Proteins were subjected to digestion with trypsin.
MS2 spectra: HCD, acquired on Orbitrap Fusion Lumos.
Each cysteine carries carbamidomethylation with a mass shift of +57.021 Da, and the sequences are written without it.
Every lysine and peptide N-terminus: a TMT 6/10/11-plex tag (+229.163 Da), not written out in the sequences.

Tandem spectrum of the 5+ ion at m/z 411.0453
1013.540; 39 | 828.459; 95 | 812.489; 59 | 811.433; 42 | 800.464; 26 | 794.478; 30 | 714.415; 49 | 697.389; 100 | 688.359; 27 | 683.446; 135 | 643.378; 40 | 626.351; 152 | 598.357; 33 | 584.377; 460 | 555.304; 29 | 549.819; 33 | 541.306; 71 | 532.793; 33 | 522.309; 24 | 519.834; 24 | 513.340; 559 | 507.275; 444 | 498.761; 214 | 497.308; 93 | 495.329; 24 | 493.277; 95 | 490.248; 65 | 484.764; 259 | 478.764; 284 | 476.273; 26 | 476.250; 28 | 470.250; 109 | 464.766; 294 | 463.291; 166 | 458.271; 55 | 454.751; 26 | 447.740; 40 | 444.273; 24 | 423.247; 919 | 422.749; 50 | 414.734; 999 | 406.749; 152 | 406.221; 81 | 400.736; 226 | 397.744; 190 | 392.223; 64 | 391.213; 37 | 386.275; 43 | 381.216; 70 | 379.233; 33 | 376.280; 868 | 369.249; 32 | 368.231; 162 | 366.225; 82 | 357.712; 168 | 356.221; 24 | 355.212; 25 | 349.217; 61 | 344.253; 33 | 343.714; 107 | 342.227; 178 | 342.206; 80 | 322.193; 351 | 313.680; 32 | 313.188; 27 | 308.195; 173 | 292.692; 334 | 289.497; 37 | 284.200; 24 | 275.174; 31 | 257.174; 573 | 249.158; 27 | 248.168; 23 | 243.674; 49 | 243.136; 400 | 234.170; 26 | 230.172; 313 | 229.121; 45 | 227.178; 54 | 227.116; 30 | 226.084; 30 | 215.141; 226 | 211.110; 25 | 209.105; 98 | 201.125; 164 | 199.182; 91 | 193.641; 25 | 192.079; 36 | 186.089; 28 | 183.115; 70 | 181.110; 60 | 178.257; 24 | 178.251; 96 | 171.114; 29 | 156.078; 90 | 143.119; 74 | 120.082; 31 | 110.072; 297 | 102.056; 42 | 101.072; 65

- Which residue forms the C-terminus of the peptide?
  Lysine, i.e. K.

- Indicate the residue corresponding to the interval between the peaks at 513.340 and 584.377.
  The spacing of 71.037 matches alanine (A), whose residue mass is 71.037.

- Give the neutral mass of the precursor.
  2050.190 Da, the result of (m/z minus 1.00728) times 5.

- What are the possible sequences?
  RQEANQGLIEVAHK (99%)

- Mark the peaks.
  y1 376.280, y2 513.340, y2 2+ 257.174, y3 584.377, y3 2+ 292.692, y4 683.446, y4 2+ 342.227, y5 812.489, y5 2+ 406.749, y6 2+ 463.291, y7 2+ 519.834, b1 386.275, b1 2+ 193.641, b3 643.378, b3 2+ 322.193, b4 714.415, b4 2+ 357.712, b5 828.459, b5 2+ 414.734, b6 2+ 478.764, b7 1013.540, b7 2+ 507.275, y2-H2O 495.329, y5-H2O 794.478, y5-H2O 2+ 397.744, b2-NH3 497.308, b2-NH3 2+ 249.158, b3-NH3 626.351, b3-H2O 2+ 313.188, b3-NH3 2+ 313.680, b4-NH3 697.389, b5-NH3 811.433, b5-NH3 2+ 406.221, b6-NH3 2+ 470.250, b7-NH3 2+ 498.761, b8-NH3 2+ 555.304, a5 800.464, GL-CO internal 143.119, GL internal 171.114, AH-CO internal 181.110, AN internal 186.089, LI-CO internal 199.182, EV-CO internal 201.125, AH internal 209.105, EV-H2O internal 211.110, IE-CO internal 215.141, LI internal 227.178, EV internal 229.121, IE internal 243.136, GLI internal 284.200, IEV internal 342.206, LIE internal 356.221, imm(Q) 101.072, imm(E) 102.056, imm(H) 110.072, intact tag 230.172

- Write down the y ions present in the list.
  y1, y2, y3, y4, y5, y6 and y7.